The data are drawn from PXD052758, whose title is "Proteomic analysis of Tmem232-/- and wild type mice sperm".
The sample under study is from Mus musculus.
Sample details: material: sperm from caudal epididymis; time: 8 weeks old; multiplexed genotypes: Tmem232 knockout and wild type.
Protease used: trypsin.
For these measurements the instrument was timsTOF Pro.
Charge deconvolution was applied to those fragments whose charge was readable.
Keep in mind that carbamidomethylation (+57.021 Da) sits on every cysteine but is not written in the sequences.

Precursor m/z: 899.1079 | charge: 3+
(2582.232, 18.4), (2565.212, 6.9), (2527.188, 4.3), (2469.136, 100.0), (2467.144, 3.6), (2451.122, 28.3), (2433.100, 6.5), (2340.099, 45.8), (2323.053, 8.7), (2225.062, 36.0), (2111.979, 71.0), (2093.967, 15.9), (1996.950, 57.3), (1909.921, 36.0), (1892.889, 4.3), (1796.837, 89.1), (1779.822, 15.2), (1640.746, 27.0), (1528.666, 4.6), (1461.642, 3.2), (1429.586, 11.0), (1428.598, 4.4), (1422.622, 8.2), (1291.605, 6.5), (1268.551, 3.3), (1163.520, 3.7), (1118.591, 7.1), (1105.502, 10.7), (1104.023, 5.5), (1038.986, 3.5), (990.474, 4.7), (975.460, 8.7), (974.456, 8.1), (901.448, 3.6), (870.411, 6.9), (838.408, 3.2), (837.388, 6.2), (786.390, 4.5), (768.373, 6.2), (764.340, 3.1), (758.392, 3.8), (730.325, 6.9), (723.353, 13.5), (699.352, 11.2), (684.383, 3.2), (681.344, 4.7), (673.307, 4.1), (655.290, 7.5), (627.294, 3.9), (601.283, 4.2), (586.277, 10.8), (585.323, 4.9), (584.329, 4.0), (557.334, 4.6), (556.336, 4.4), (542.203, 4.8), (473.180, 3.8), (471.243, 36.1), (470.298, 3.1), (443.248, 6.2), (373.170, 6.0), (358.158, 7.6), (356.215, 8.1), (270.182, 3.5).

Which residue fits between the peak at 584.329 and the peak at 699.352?
With a residue mass of 115.027, aspartate (D) matches the gap of 115.023.

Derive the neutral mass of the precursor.
The value is 2694.302 Da, the product of (m/z − 1.00728) and 3.

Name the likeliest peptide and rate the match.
{"ILEDLDSLGVLVCYMHNHNHSTK": 0.99}

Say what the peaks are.
723.353 = y6, 837.388 = y7, 974.456 = y8, 1105.502 = y9, 1268.551 = y10, 1428.598 = y11, 764.340 = y12^2+, 1640.746 = y13, 870.411 = y14^2+, 1796.837 = y15, 1909.921 = y16, 1996.950 = y17, 2111.979 = y18, 2225.062 = y19, 2340.099 = y20, 2469.136 = y21, 2582.232 = y22, 1291.605 = y22^2+, 356.215 = b3, 471.243 = b4, 584.329 = b5, 699.352 = b6, 786.390 = b7, 1779.822 = y15-17, 1892.889 = y16-17, 990.474 = y17-17^2+, 2093.967 = y18-18, 2323.053 = y20-17, 2451.122 = y21-18, 2565.212 = y22-17, 681.344 = b6-18, 768.373 = b7-18, 1104.023 = b19-17^2+, 443.248 = a4, 556.336 = a5, 758.392 = a7, 270.182 = int LGV, 373.170 = int DSLG, 975.460 = y8 iso1

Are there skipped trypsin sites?
The peptide contains none.

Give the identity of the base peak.
mz=2469.136; ion=y21; description=the last 21 residues (EDLDSLGVLVCYMHNHNHSTK), charge 1+

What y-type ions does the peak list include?
y6, y7, y8, y9, y10, y11, y12, y13, y14, y15, y16, y17, y18, y19, y20, y21 and y22.